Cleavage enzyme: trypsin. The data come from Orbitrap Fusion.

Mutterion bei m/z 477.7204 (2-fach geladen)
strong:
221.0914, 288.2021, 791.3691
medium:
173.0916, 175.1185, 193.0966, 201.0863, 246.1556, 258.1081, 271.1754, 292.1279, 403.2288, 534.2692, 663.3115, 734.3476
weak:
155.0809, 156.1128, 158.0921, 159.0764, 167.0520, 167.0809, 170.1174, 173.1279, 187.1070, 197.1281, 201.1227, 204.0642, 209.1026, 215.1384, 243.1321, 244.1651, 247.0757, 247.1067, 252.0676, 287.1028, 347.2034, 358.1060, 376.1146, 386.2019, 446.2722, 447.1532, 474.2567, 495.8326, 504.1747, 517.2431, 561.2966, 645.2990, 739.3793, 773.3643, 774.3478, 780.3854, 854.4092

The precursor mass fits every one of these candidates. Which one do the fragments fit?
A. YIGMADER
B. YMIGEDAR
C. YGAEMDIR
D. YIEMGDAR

Candidate C: YGAEMDIR. Matched b and y ion counts: 2 for A, 3 for B, 9 for C and 3 for D.

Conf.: confident
Peak identities: {"158.0921": "y1-NH3", "173.0916": "int(AE-CO)", "175.1185": "y1", "193.0966": "a2", "201.0863": "int(AE)", "221.0914": "b2", "247.0757": "int(MD)", "258.1081": "int(GAE)", "271.1754": "y2-NH3", "288.2021": "y2", "292.1279": "b3", "358.1060": "int(EMD-H2O)", "376.1146": "int(EMD)", "386.2019": "y3-NH3", "403.2288": "y3", "447.1532": "int(AEMD)", "517.2431": "y4-NH3", "534.2692": "y4", "645.2990": "y5-H2O", "663.3115": "y5", "734.3476": "y6", "773.3643": "y7-H2O", "774.3478": "y7-NH3", "791.3691": "y7"}